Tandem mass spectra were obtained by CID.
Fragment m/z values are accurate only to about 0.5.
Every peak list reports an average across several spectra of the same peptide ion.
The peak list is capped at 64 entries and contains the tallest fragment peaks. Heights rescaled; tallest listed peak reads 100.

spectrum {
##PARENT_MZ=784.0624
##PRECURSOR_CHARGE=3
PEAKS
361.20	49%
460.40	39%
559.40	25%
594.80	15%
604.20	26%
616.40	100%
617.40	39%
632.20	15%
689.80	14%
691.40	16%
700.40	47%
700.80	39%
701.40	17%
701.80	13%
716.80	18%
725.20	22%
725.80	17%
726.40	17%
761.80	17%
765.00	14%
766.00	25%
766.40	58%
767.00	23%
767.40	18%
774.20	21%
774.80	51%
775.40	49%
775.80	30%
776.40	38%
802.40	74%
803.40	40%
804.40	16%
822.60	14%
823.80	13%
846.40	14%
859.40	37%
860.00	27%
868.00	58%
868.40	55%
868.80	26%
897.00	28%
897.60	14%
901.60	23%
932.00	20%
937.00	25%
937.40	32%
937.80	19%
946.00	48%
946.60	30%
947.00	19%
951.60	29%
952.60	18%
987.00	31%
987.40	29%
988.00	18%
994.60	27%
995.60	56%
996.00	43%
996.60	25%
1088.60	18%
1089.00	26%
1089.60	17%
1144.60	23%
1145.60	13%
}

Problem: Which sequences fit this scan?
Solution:
1. WHGGVATIEPSAGDAVWGVVWR | 99%

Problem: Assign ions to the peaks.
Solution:
| m/z | ion |
|---|---|
| 616.40 | y5 |
| 802.40 | y6 |
| 868.00 | b17++ |
| 995.60 | b20++ |
| 774.80 | b16++ |
| 361.20 | y2 |
| 946.00 | b19++ |
| 700.40 | y13++ |
| 803.40 | y6 isotope |
| 617.40 | y5 isotope |
| 460.40 | y3 |
| 951.60 | b9 |
| 604.20 | b12++ |
| 1089.00 | b21++ |
| 937.00 | b19-H2O++ |
| 559.40 | y4 |
| 766.00 | b16-H2O++ |
| 901.60 | y7 |
| 1144.60 | y10 |
| 952.60 | b9 isotope |
| 725.80 | b15++ |
| 691.40 | b7-H2O or y13-H2O++ |
| 632.20 | b13++ |
| 822.60 | b8 |
| 689.80 | b14++ |
| 765.00 | y14++ |
| 1145.60 | y10 isotope |

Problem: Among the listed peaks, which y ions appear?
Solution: y2, y3, y4, y5, y6, y7, y10, y13 and y14.

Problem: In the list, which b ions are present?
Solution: b8, b9, b12, b13, b14, b15, b16, b17, b19, b20 and b21.

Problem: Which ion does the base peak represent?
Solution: The annotation at m/z 616.40 is y5, which stands for the last 5 residues (GVVWR), charge 1+.